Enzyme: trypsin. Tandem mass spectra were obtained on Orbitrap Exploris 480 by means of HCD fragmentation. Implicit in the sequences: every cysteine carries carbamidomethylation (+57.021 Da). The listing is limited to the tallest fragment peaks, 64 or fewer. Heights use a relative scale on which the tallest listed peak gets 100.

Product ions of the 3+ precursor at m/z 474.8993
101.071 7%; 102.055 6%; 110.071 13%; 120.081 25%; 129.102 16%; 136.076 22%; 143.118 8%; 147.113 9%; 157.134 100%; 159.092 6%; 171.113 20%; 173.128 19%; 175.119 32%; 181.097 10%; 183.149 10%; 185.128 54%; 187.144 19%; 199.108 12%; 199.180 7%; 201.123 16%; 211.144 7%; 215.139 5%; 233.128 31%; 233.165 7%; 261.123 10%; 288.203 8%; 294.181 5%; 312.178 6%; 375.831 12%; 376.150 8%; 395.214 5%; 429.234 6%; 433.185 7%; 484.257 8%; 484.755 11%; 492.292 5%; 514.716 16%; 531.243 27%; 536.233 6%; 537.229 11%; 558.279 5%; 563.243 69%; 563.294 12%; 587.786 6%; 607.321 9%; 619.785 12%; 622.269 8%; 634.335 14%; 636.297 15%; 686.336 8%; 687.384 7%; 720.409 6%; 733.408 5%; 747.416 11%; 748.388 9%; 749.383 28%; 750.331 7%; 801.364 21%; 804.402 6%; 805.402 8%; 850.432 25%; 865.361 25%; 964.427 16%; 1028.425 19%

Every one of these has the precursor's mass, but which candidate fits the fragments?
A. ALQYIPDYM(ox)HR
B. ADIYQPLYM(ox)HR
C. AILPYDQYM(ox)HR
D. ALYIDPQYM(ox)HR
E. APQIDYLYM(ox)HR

AILPYDQYM(ox)HR, listed as C. Totals of matched b and y ions: 5 for A, 3 for B, 10 for C, 6 for D and 3 for E.

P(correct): 0.99
Matched peaks:
a2 157.134
y8 2+ 563.243
b2 185.128
y1 175.119
internal PY-CO 233.128
y8-CH4SO 2+ 531.243
y6 865.361
imm. Y 136.076
y6-CH4SO 801.364
y7 1028.425
y7 2+ 514.716
y7-CH4SO 964.427
imm. H 110.071
y9 2+ 619.785
y8 3+ 375.831
internal LP-CO 183.149
internal PY 261.123
internal PYD 376.150
y5-CH4SO 686.336
y5 750.331
internal LP 211.144
y6 2+ 433.185
imm. Q 101.071
y2 312.178
y9-CH4SO 2+ 587.786
y4-CH4SO 558.279
y3-CH4SO 395.214